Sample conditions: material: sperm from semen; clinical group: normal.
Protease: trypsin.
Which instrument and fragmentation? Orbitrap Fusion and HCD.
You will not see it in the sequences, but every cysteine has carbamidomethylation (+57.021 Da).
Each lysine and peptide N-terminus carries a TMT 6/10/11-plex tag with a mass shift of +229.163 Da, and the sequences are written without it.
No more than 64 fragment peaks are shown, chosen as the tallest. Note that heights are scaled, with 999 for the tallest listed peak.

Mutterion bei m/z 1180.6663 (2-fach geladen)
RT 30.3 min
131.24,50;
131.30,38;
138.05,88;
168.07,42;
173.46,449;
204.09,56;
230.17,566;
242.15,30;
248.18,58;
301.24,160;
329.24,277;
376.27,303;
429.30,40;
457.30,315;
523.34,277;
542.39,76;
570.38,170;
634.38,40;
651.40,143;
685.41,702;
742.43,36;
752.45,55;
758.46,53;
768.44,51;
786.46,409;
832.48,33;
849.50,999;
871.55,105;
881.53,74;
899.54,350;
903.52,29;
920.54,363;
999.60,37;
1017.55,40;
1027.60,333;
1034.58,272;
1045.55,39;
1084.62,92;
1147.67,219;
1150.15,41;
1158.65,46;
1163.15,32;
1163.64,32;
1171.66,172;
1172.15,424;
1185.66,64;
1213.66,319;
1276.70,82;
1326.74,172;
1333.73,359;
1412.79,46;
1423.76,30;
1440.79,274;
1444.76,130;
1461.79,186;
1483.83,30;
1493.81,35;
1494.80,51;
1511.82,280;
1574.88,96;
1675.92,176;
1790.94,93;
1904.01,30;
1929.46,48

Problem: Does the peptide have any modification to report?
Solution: No, there is none to report.

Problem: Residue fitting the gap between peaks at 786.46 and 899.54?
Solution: The interval measures 113.08 and matches leucine or isoleucine (L/I), residue mass 113.08.

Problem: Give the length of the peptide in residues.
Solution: Peptide length = 17 residues.

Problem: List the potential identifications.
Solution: VQLDTIQGELNAPTQFK
Reliability: 0.99

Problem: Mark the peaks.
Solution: 230.17: tag ion; 242.15: int(QL); 301.24: a1; 329.24: b1; 376.27: y1; 429.30: a2; 457.30: b2; 523.34: y2; 542.39: a3; 570.38: b3; 634.38: y3-NH3; 651.40: y3; 685.41: b4; 752.45: y4; 758.46: a5; 768.44: b5-H2O; 786.46: b5; 832.48: y5-NH3; 849.50: y5; 871.55: a6; 881.53: b6-H2O; 899.54: b6; 903.52: y6-NH3; 920.54: y6; 999.60: a7; 1017.55: y7-NH3; 1027.60: b7; 1034.58: y7; 1084.62: b8; 1147.67: y8; 1171.66: p-H2O 2+; 1172.15: p-NH3 2+; 1185.66: a9; 1213.66: b9; 1276.70: y9; 1326.74: b10; 1333.73: y10; 1412.79: a11; 1423.76: b11-NH3; 1440.79: b11; 1444.76: y11-NH3; 1461.79: y11; 1483.83: a12; 1493.81: b12-H2O; 1494.80: b12-NH3; 1511.82: b12; 1574.88: y12; 1675.92: y13; 1790.94: y14

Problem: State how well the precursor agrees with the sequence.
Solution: That is an error of +1.2 ppm, since the calculated m/z is 1180.6649.

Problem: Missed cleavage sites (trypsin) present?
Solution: Zero missed sites.

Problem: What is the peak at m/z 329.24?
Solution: The peak at m/z 329.24 is the ion b1, which here means the first residue (V), charge 1+.